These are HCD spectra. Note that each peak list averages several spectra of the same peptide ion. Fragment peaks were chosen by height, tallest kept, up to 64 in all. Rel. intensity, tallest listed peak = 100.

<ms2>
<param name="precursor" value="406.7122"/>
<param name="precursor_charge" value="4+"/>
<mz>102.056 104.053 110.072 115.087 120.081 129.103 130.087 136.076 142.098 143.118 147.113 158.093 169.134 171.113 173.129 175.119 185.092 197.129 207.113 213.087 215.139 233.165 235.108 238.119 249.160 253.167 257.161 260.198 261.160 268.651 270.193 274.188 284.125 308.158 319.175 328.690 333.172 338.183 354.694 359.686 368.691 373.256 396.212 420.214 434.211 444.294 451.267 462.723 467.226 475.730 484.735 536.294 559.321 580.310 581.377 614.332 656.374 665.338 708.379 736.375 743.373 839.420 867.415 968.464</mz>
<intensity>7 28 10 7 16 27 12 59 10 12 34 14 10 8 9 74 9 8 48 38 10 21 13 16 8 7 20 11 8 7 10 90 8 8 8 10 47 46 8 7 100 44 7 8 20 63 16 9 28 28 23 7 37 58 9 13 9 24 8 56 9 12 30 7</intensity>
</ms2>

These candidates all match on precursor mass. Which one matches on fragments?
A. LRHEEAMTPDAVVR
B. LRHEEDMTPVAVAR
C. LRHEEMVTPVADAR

Option A, LRHEEAMTPDAVVR.

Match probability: 0.99
Assigned peaks: 368.69 b6(2+) | 274.19 y2 | 175.12 y1 | 444.29 y4 | 736.38 b6 | 333.17 b5(2+) | 373.26 y3 | 213.09 internal PD | 559.32 y5 | 867.42 b7 | 475.73 b8-H2O(2+) | 104.05 M immonium | 665.34 b5 | 484.74 b8(2+) | 434.21 b7(2+) | 257.16 y2-NH3 | 158.09 y1-NH3 | 839.42 a7 | 143.12 internal AV-CO | 328.69 y6(2+) | 110.07 H immonium | 270.19 b2 | 656.37 y6 | 185.09 internal PD-CO | 171.11 internal AV | 708.38 a6 | 284.13 internal PDA | 268.65 b4(2+) | 102.06 E immonium | 968.46 b8 | 253.17 b2-NH3 | 359.69 b6-H2O(2+) | 536.29 b4